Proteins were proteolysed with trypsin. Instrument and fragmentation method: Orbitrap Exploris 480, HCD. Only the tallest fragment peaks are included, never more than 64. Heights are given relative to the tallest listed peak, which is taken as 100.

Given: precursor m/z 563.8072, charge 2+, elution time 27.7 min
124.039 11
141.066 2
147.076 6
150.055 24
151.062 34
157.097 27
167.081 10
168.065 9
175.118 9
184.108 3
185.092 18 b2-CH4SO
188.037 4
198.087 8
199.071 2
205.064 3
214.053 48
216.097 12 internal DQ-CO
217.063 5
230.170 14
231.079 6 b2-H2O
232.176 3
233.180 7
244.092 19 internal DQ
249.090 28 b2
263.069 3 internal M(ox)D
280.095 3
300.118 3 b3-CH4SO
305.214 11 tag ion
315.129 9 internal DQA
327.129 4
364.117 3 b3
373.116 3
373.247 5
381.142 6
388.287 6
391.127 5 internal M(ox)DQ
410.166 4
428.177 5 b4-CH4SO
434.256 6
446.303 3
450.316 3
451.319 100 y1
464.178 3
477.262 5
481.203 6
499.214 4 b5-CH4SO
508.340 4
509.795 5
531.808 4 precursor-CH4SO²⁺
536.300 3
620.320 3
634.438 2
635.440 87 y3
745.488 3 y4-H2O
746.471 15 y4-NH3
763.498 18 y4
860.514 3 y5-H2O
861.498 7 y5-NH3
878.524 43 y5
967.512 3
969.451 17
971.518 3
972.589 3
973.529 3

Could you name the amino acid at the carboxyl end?
Lysine, written K.

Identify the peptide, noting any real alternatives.
TM(ox)DQALK(tmtpro)
Confidence in the match: 95%

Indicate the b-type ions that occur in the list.
b2 and b3.

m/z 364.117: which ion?
The identity of the m/z 364.117 peak is b3: the first 3 residues (TMD), charge 1+.

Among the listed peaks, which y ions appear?
y1, y3, y4 and y5.